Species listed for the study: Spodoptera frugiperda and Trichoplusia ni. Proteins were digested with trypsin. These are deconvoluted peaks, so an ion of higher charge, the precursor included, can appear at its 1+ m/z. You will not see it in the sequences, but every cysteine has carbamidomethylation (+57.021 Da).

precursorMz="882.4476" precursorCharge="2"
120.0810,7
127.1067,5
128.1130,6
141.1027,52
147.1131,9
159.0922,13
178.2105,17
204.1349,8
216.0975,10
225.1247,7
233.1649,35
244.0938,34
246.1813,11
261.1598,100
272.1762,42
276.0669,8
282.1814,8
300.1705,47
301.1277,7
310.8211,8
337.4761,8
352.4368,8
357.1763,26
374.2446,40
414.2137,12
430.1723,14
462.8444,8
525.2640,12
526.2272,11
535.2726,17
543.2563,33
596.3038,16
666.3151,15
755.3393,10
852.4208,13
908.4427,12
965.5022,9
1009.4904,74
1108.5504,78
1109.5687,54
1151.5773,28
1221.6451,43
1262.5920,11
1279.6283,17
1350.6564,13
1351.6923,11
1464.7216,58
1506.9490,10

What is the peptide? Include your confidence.
LWNEIVTELMSSDVK
Confidence: 99%

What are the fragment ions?
147.1131 is y1+ | 246.1813 is y2+ | 535.2726 is y5+ | 666.3151 is y6+ | 908.4427 is y8+ | 1009.4904 is y9+ | 1108.5504 is y10+ | 1221.6451 is y11+ | 1464.7216 is y13+ | 300.1705 is b2+ | 414.2137 is b3+ | 543.2563 is b4+ | 526.2272 is b4-NH3+ | 272.1762 is a2+ | 216.0975 is internal NE-CO | 244.0938 is internal NE | 301.1277 is internal WN | 357.1763 is internal NEI | 430.1723 is internal WNE | 159.0922 is imm. W